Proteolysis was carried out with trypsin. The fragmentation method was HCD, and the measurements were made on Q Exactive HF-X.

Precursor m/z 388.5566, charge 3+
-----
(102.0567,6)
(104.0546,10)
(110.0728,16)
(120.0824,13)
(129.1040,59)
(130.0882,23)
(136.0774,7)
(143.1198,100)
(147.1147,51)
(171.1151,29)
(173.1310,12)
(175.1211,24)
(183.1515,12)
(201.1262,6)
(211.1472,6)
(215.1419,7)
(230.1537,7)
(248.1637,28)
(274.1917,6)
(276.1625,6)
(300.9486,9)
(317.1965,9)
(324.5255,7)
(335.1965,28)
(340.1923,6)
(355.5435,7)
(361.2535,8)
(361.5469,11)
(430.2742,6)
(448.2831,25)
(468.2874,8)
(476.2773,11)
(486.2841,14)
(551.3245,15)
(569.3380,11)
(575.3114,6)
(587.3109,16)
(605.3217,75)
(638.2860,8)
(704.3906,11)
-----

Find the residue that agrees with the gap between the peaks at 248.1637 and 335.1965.
Gap: 87.0328 | Match: serine (S) | Residue mass: 87.0320

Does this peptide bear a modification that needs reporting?
Reportable modification: yes; oxidation on M6.

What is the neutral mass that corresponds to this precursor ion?
1162.648 Da; that is (m/z − 1.00728) times 3.

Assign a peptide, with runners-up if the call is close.
KPLETM[Oxidation]LSTK, high

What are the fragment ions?
129.10 (y1-18); 147.11 (y1); 335.20 (y3); 248.16 (y2); 448.28 (y4); 130.09 (y1-17); 551.32 (b5-18); 569.34 (b5); 104.05 (imm. M); 468.29 (b4); 230.15 (y2-18); 430.27 (y4-18); 340.19 (int PLE); 102.06 (imm. E)

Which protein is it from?
VIT family protein (C122C_1393, A0A9Q3SWT4, Leuconostoc gasicomitatum), residues 132 to 141.

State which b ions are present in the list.
b4 and b5.

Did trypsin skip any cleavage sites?
None.